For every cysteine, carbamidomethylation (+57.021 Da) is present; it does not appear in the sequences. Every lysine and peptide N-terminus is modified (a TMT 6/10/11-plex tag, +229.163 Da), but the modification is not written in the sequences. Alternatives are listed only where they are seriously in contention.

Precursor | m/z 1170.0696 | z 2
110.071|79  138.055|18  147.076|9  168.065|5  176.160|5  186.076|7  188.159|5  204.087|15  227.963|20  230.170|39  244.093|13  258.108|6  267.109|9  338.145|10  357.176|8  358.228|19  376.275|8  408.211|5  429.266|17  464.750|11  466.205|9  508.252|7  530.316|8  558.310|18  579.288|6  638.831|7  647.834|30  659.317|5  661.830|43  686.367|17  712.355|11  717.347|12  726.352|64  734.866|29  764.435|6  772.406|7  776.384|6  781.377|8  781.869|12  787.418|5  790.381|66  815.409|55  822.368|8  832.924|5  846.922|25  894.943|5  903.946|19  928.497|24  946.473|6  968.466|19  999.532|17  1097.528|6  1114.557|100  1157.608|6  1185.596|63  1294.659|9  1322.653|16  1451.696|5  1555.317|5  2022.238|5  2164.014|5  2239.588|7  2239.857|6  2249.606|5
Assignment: QAEQELADAHEQLNEVSAQ
Confidence: 99%
Error: +0.3 ppm
Bonds covered: 16 of 18
Precursor neutral mass: 2338.125 Da
Specificity: one end was not made by the enzyme
Explained peaks: 110.071 Imm-H | 147.076 y1 | 230.170 tag ion | 244.093 internal NE | 258.108 internal EQ | 267.109 internal HE | 338.145 internal AHE | 357.176 internal LNE | 358.228 b1 | 429.266 b2 | 466.205 internal AHEQ | 508.252 internal HEQL | 530.316 a3 | 558.310 b3 | 661.830 b10^2+ | 686.367 b4 | 717.347 b11-H2O^2+ | 726.352 b11^2+ | 781.377 b12-H2O^2+ | 781.869 b12-NH3^2+ | 787.418 a5 | 790.381 b12^2+ | 815.409 b5 | 846.922 b13^2+ | 894.943 b14-H2O^2+ | 903.946 b14^2+ | 928.497 b6 | 968.466 b15^2+ | 999.532 b7 | 1097.528 b8-NH3 | 1114.557 b8 | 1185.596 b9 | 1294.659 a10 | 1322.653 b10 | 1451.696 b11

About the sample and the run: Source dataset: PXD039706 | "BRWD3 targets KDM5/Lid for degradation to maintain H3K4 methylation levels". Sample species: Drosophila melanogaster. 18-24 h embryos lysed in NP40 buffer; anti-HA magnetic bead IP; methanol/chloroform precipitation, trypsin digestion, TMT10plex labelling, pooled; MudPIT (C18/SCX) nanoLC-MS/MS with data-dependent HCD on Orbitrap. Experimental condition: material: embryos; time: 18-24 h after egg laying; extract: anti-HA immunoprecipitation; mixed conditions: BRWD3-HA IP and Oregon-R control IP, 3 replicates each. Proteins were proteolysed with trypsin. The peptide ions were fragmented by HCD; the mass spectrometer was Orbitrap Fusion.